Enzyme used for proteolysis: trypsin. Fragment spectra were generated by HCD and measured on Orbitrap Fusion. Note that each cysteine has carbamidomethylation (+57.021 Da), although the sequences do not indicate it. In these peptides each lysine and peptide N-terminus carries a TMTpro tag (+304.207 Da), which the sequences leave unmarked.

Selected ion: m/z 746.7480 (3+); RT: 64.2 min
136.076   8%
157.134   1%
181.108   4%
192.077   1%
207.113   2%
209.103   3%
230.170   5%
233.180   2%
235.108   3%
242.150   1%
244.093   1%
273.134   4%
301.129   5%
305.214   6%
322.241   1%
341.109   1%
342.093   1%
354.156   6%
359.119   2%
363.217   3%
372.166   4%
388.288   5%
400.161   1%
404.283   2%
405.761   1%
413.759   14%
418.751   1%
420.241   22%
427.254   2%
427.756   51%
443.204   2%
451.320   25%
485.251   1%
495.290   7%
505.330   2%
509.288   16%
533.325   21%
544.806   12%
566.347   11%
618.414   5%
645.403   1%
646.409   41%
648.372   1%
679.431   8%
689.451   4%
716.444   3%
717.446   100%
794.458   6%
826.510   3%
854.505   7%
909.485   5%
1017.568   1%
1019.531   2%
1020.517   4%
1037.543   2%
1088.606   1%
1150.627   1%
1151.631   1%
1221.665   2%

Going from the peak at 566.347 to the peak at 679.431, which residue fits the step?
Taking the difference yields 113.084, in agreement with leucine or isoleucine (L/I), residue mass 113.084.

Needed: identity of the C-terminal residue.
Lysine (K).

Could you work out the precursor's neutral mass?
Neutral mass: 2237.222 Da; formula: (m/z − 1.00728) × 3.

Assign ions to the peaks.
  451.320 y1+ +K
  566.347 y2+ +D
  679.431 y3+ +L
  794.458 y4+ +D
  909.485 y5+ +D
  1037.543 y6+ +Q
  1150.627 y7+ +I
  1221.665 y8+ +A
  420.241 b1+ +D
  533.325 b2+ +L
  646.409 b3+ +L
  717.446 b4+ +A
  854.505 b5+ +H
  427.756 b5++
  1017.568 b6+ +Y
  509.288 b6++
  1088.606 b7+ +A
  544.806 b7++
  1019.531 y6-H2O+
  1020.517 y6-NH3+
  418.751 b5-H2O++
  505.330 a2+
  618.414 a3+
  689.451 a4+
  826.510 a5+
  181.108 int(AH-CO)
  207.113 int(YA-CO)
  209.103 int(AH)
  235.108 int(YA)
  242.150 int(IQ)
  244.093 int(QD)
  273.134 int(HY-CO)
  301.129 int(HY)
  359.119 int(QDD)
  372.166 int(AHY)
  443.204 int(AHYA)
  485.251 int(LAHY)
  136.076 imm Y
  305.214 cleaved tag
  1151.631 y7+ iso1

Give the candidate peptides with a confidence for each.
{"DLLAHYAIQDDLDK": 0.99}

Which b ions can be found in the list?
b1, b2, b3, b4, b5, b6 and b7.

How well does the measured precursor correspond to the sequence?
Computed m/z 746.7469, giving +1.5 ppm error.

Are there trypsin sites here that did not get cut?
None.